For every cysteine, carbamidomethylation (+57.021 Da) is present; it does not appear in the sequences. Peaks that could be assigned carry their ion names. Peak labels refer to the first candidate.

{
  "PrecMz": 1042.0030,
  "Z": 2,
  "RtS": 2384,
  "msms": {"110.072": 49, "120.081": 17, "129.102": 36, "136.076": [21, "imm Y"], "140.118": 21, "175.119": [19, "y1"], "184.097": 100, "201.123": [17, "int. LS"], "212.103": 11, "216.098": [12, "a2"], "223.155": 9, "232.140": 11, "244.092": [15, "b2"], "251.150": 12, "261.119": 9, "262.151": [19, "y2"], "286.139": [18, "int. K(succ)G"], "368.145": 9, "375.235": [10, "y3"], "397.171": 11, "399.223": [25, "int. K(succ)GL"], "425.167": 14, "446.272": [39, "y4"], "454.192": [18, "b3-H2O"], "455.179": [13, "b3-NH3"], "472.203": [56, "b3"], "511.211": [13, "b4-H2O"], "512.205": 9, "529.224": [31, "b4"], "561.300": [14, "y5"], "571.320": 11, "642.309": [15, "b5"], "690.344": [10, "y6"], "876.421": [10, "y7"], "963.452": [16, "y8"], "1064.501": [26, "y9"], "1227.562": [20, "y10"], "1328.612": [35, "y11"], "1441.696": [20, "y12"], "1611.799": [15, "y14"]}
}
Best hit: NEK(succ)GLLTYTSWEDALSR
Confidence in the match: 99%
PTMs: succinylation on K3
Monoisotopic mass: 2081.9906 Da
Precursor mass error: +0.4 ppm
Share of listed intensity explained: 61%
Source protein: NADH-ubiquinone oxidoreductase 75 kDa subunit, mitochondrial (Ndufs1, Q91VD9)
Species: Mus musculus
Measured neutral mass: 2081.991 Da
Residues the ladder does not order: N1-E2

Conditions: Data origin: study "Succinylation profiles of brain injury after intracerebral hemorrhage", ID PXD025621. Organism: Mus musculus. Sample conditions: strain: C57BL/6; material: brain tissue; treatment: sham (saline injection); time: 3 days after surgery; extract: succinyllysine-enriched peptides. enzyme=trypsin. Setup: Q Exactive HF, HCD.